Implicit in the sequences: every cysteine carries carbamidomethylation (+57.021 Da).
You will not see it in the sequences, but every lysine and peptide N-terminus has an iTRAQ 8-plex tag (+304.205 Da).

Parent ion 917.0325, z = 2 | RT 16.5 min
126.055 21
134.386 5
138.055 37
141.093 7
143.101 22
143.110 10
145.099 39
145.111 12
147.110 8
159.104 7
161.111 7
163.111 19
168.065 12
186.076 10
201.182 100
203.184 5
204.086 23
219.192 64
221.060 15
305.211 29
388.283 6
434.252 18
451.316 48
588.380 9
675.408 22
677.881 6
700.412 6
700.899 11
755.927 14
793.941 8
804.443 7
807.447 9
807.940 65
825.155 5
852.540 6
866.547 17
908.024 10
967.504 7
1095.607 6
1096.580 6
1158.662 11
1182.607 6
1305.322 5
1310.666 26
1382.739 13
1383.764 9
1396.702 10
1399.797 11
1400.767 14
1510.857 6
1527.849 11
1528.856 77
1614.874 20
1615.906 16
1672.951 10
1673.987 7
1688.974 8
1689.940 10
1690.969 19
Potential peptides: {"EKYESHK": 0.99}
Mods: only the fixed ones | Monoisotopic mass: 1832.0560 Da | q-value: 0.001
What each peak is:
mz,ion
305.211,whole tag
434.252,b1
451.316,y1
588.380,y2
675.408,y3
700.412,y6(2+)
804.443,y4
866.547,b2
908.024,prec-H2O(2+)
967.504,y5
1158.662,b4
1382.739,b6
1399.797,y6

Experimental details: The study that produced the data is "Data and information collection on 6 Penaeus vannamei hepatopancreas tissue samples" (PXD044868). The sample was sourced from Penaeus vannamei. Protein cleavage by trypsin. The experiment used Q Exactive HF as its mass spectrometer.